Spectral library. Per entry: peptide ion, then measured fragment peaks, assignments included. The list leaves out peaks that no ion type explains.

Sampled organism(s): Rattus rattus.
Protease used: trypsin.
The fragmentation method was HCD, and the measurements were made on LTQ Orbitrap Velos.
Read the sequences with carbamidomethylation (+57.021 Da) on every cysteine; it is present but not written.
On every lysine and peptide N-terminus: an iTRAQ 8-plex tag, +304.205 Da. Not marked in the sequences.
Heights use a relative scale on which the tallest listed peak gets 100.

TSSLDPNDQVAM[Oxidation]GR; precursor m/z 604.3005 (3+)
175.119 / 3 <y1>; 184.108 / 3 <PN-CO internal>; 212.103 / 14 <PN internal>; 229.118 / 3 <LD internal>; 232.140 / 7 <y2>; 244.093 / 3 <DQ internal>; 305.210 / 3 <whole tag>; 315.177 / 3 <y3-CH4SO>
316.152 / 3 <SLD internal>; 327.130 / 25 <DPN internal>; 379.175 / 7 <y3>; 386.215 / 24 <y4-CH4SO>; 406.257 / 10 <b1>; 442.157 / 5 <DPND internal>; 450.213 / 45 <y4>; 455.188 / 8 <PNDQ internal>
470.236 / 6 <y9-CH4SO++>; 485.283 / 15 <y5-CH4SO>; 493.288 / 7 <b2>; 493.722 / 7 <y9-NH3++>; 502.235 / 24 <y9++>; 549.281 / 24 <y5>; 562.311 / 18 <b3-H2O>; 580.322 / 24 <b3>
613.341 / 11 <y6-CH4SO>; 660.315 / 5 <y6-NH3>; 665.410 / 4 <a4>; 675.396 / 7 <b4-H2O>; 677.339 / 12 <y6>; 693.406 / 14 <b4>; 728.369 / 12 <y7-CH4SO>; 790.424 / 7 <b5-H2O>
792.367 / 14 <y7>; 808.432 / 100 <b5>; 842.412 / 6 <y8-CH4SO>; 889.385 / 3 <y8-NH3>; 906.409 / 9 <y8>; 939.464 / 11 <y9-CH4SO>; 986.437 / 4 <y9-NH3>; 1003.463 / 10 <y9>
1019.531 / 3 <b7>
Est. probability: 99%

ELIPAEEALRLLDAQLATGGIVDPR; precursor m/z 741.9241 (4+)
101.071 / 2 <imm. Q>; 159.076 / 2 <TG internal>; 173.092 / 2 <AT internal>; 175.119 / 3 <y1>; 187.071 / 2 <DA internal>; 200.103 / 2 <AQ internal>; 255.145 / 2 <y2-NH3>; 272.172 / 100 <y2>
298.140 / 2 <PAE internal>; 315.130 / 3 <DAQ internal>; 387.199 / 3 <y3>; 427.182 / 2 <PAEE internal>; 434.252 / 3 <b1>; 486.267 / 8 <y4>; 547.336 / 9 <b2>; 554.805 / 3 <y11-H2O++>
590.325 / 2 <y12-H2O++>; 599.348 / 4 <y5>; 656.372 / 14 <y6>; 660.421 / 24 <b3>; 713.395 / 25 <y7>; 713.911 / 6 <b10++>; 737.670 / 2 <p-NH3++++>; 737.919 / 2 <p-NH3++++ iso1>
770.455 / 7 <b11++>; 814.441 / 24 <y8>; 826.998 / 21 <b12++>; 867.470 / 3 <y9-H2O>; 884.511 / 24 <b13++>; 920.029 / 19 <b14++>; 975.055 / 2 <b15-H2O++>; 984.059 / 76 <b15++>
998.563 / 3 <y10>; 1040.601 / 18 <b16++>; 1076.119 / 10 <b17++>; 1183.666 / 6 <b20++>
Est. probability: 99%

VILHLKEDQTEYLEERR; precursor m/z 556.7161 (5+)
102.055 / 7 <imm. E>; 110.071 / 100 <imm. H>; 136.076 / 20 <imm. Y>; 166.114 / 31 <y2++>; 175.119 / 33 <y1>; 223.156 / 13 <LH-CO internal>; 230.635 / 17 <y3++>; 251.151 / 19 <LH internal>
305.210 / 16 <whole tag>; 331.219 / 9 <y2>; 376.283 / 8 <a1>; 384.256 / 21 <b4++>; 404.279 / 97 <b1>; 433.231 / 12 <y6++>; 438.298 / 7 <b6+++>; 443.234 / 7 <y3-NH3>
460.259 / 8 <y3>; 489.365 / 7 <a2>; 517.363 / 67 <b2>; 519.658 / 11 <b8+++>; 519.984 / 7 <b8+++ iso1>; 548.279 / 5 <y8++>; 562.342 / 5 <b9+++>; 572.277 / 7 <y4-NH3>
602.448 / 8 <a3>; 603.297 / 9 <y9-H2O++>; 603.798 / 12 <y9-NH3++>; 612.305 / 35 <y9++>; 630.446 / 70 <b3>; 633.994 / 39 <y12+++>; 669.819 / 16 <y10++>; 671.692 / 42 <y13+++>
685.363 / 7 <y5-NH3>; 717.381 / 27 <y14+++>; 725.334 / 7 <y11-H2O++>; 734.337 / 20 <y11++>; 755.069 / 6 <y15+++>; 767.507 / 5 <b4>; 790.462 / 5 <LKED internal>; 848.425 / 11 <y6-NH3>
941.985 / 5 <y12-NH3++>
Est. probability: 99%